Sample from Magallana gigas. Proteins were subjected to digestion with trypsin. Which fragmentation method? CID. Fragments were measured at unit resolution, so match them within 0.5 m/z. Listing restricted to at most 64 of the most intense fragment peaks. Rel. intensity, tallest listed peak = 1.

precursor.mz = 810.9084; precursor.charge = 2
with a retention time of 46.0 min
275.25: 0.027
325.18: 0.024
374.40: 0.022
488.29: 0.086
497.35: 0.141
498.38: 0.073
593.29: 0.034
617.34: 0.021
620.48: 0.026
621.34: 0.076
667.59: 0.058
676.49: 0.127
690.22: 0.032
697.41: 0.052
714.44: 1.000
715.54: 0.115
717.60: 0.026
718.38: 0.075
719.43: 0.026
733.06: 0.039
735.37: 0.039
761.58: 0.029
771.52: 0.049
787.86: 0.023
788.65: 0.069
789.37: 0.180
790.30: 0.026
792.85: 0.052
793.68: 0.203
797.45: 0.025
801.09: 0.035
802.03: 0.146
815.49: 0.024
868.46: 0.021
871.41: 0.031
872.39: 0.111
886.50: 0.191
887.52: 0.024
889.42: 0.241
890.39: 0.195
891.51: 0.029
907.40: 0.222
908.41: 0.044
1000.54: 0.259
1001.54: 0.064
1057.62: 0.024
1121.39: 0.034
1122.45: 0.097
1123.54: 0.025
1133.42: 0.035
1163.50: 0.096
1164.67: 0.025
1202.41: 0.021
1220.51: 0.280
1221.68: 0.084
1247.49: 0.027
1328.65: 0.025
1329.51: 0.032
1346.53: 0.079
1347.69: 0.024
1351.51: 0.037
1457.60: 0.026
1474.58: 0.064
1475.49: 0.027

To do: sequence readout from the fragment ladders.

Precursor m/z = 810.9084, charge = 2+, neutral mass = 1619.802 Da.

For the y series, read from the C-terminus and start from water plus a proton (19.018):
y2 275.25: +256.23 = a mass that would fit K/Q + K/Q
y3 374.40: +99.15 = V
y4 488.29: +113.89 = N
y5 617.34: +129.05 = E
y6 714.44: +97.10 = P
y7 815.49: +101.05 = T
y8 886.50: +71.01 = A
y9 1000.54: +114.04 = N
y10 1163.50: +162.96 = Y
y11 1220.51: +57.01 = G
y12 1351.51: +131.00 = M
From the last y ion up to MH+: 269.30 = a gap that could be L/I + R

b fragments, read from the N-terminus, starting with one proton (1.007):
b 621.34: +620.33 = unidentified residues
b 735.37: +114.03 = N
b 907.40: +172.03 = a gap that could be A + T, or D + G
b 1133.42: +226.02 = a gap that could be E + P, or L/I + L/I
b 1247.49: +114.07 = N
b 1346.53: +99.04 = V
b 1474.58: +128.05 = K/Q
MH+ - H2O - last b ion: 128.22 = K/Q

Sequence with mass gaps: <gap 269.30>MGYNATPENV(K/Q)(K/Q).

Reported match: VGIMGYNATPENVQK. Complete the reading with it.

The gap of 269.30 is VGI, calculated 269.174.
The peptide's calculated mass is 1619.798 Da.

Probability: 0.99
Peaks accounted for: 275.25 y2, 374.40 y3, 488.29 y4, 593.29 a6, 617.34 y5, 621.34 b6, 676.49 y12^2, 697.41 y6-NH3, 714.44 y6, 715.54 y6 13C, 718.38 b7-NH3, 719.43 b7-NH3 13C, 733.06 y13^2, 735.37 b7, 761.58 y14^2, 789.37 b8-NH3, 790.30 b8-NH3 13C, 797.45 y7-H2O, 802.03 parent-H2O^2, 815.49 y7, 868.46 y8-H2O, 886.50 y8, 887.52 y8 13C, 889.42 b9-H2O, 907.40 b9, 908.41 b9 13C, 1000.54 y9, 1001.54 y9 13C, 1133.42 b11, 1163.50 y10, 1164.67 y10 13C, 1220.51 y11, 1221.68 y11 13C, 1247.49 b12, 1328.65 b13-H2O, 1329.51 b13-NH3, 1346.53 b13, 1347.69 b13 13C, 1351.51 y12, 1457.60 b14-NH3, 1474.58 b14, 1475.49 b14 13C